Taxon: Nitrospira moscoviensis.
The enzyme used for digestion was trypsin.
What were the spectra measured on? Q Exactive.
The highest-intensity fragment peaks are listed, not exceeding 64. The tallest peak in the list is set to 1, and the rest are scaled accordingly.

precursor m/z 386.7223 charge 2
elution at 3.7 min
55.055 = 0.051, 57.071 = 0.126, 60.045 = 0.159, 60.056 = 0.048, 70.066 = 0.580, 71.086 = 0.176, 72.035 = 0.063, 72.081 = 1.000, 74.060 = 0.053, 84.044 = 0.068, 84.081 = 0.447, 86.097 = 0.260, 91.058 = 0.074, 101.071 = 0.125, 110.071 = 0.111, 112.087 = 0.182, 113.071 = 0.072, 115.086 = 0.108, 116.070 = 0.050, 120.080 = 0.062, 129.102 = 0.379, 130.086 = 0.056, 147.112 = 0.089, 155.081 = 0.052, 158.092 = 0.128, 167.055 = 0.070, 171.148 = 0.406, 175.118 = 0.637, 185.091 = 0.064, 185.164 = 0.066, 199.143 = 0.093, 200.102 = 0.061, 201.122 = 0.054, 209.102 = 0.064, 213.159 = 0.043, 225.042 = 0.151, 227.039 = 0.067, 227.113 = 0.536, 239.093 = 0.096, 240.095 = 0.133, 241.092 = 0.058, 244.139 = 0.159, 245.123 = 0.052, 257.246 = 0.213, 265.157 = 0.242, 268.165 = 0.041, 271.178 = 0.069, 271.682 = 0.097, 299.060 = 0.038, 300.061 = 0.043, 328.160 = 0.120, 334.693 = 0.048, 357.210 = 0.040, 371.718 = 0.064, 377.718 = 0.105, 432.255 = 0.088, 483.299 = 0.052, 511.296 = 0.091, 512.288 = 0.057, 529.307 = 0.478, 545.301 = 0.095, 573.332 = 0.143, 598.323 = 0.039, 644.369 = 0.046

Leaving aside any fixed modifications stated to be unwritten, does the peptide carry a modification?
No, there is none to report.

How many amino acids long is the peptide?
Residues: 7.

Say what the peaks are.
y1 +R = 175.12, y4 +GLS = 432.26, y5 +P = 529.31, y5++ = 265.16, b2 +SR = 244.14, b5 +PGL = 511.30, b6 +S = 598.32, y1-NH3 = 158.09, y2-NH3 = 245.12, y6-NH3++ = 334.69, b2-NH3 = 227.11, a1 = 60.05, a5 = 483.30, prec-H2O++ = 377.72, internal PGL = 268.17, Imm-P = 70.07, Imm-L/I = 86.10, Imm-R-NH3 = 112.09

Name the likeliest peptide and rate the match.
SRPGLSR
Confidence in the match: strong, 95%
Could also be: none close

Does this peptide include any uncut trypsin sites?
None were missed.

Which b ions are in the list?
b2, b5 and b6.

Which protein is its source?
Putative (Glutamate-ammonia-ligase) adenylyltransferase, subunit A (Modular protein) (NITMOv2_1289, A0A0K2GAU2), residues 126 to 132.